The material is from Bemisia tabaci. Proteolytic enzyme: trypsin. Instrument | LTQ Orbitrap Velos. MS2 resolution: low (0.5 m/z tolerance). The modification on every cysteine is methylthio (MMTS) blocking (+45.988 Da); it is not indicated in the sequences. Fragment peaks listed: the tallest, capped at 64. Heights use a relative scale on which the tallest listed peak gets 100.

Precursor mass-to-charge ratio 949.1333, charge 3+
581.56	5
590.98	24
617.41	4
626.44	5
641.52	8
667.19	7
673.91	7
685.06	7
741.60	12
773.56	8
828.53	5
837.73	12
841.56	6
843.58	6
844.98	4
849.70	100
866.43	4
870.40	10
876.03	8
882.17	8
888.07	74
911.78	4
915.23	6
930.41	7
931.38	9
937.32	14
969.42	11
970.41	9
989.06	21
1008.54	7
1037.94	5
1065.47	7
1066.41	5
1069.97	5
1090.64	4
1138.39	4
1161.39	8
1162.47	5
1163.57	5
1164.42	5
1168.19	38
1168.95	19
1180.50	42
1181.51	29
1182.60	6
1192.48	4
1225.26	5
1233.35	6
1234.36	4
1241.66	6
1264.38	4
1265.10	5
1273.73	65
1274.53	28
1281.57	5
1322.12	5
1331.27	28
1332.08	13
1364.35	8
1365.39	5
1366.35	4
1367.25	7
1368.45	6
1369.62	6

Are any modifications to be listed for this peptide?
Yes. On the peptide: oxidation on M7.

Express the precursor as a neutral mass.
From (m/z − 1.00728) × 3 we get 2844.378 Da.

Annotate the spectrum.
849.70,y_23^3
888.07,y_24^3
1273.73,y_23^2
1180.50,y_11
1181.51,y_11 13C
1331.27,y_24^2
590.98,y_11^2
741.60,y_14^2
969.42,y_9
970.41,y_9 13C
1364.35,b_12
641.52,y_12^2
1161.39,b_21^2
1233.35,b_11-H2O
841.56,y_16^2
1164.42,b_10
1281.57,y_12
1365.39,b_12 13C
1234.36,b_11-H2O 13C

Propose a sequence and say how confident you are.
IADPDGM(ox)DWFSIISTPNPVFTHLAGK (0.99)